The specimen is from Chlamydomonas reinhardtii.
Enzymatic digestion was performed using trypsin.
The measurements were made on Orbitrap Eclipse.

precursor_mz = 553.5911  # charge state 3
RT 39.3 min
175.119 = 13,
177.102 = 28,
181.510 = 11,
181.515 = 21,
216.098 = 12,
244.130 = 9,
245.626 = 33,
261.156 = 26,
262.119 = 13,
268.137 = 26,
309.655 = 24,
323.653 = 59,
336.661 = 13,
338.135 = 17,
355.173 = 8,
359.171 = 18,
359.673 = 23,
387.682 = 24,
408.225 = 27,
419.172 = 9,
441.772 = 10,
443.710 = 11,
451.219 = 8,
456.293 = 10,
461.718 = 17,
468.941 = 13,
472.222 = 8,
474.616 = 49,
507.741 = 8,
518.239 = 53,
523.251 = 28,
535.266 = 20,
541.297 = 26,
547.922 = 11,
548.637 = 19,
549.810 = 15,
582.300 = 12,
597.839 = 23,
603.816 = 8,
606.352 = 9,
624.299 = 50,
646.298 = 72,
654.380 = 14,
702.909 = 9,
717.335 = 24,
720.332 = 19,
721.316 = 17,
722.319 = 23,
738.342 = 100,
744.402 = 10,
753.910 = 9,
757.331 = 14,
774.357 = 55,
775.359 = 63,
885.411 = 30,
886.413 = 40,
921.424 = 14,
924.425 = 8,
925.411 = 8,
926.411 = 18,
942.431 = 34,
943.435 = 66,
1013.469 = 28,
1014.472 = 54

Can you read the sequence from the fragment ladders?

Neutral mass 1657.751 Da (precursor m/z 553.5911, 3+).

y ladder from the C-terminus, baseline water + proton = 19.018:
y2 261.156: +242.138 = maybe E + L/I, or K + N; order not shown
y3 408.225: +147.069 = F
y4 523.251: +115.026 = D
y5 624.299: +101.048 = T
y6 738.342: +114.043 = N
y7 885.411: +147.069 = F
y8 942.431: +57.020 = G
y9 1013.469: +71.038 = A
MH+ minus the last y ion: 645.29 = residues left unassigned

In the b series, reading runs from the N-terminus and begins at a proton (1.007):
b 419.172: +418.165 = residues left unassigned
b 518.239: +99.067 = V
b 646.298: +128.059 = Q
b 717.335: +71.037 = A
b 774.357: +57.022 = G
b 921.424: +147.067 = F

From these steps alone: {418.165}VQAGFNTDF{242.138}.

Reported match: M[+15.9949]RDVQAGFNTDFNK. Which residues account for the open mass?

418.165 = M[+15.9949]RD (calculated 418.163)
242.138 = NK (calculated 242.138)
Its calculated mass is 1657.752 Da, and the precursor gives 1657.751.

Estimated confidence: 0.99
Peak assignments:
216.098  int. NT
244.130  y2-NH3
261.156  y2
262.119  int. FN
323.653  b5(2+)
355.173  b3-CH4SO
359.171  b6(2+)
387.682  b7(2+)
408.225  y3
419.172  b3
518.239  b4
523.251  y4
582.300  b5-CH4SO
624.299  y5
646.298  b5
717.335  b6
720.332  y6-H2O
721.316  y6-NH3
738.342  y6
757.331  b7-NH3
774.357  b7
885.411  y7
921.424  b8
924.425  y8-H2O
925.411  y8-NH3
942.431  y8
1013.469  y9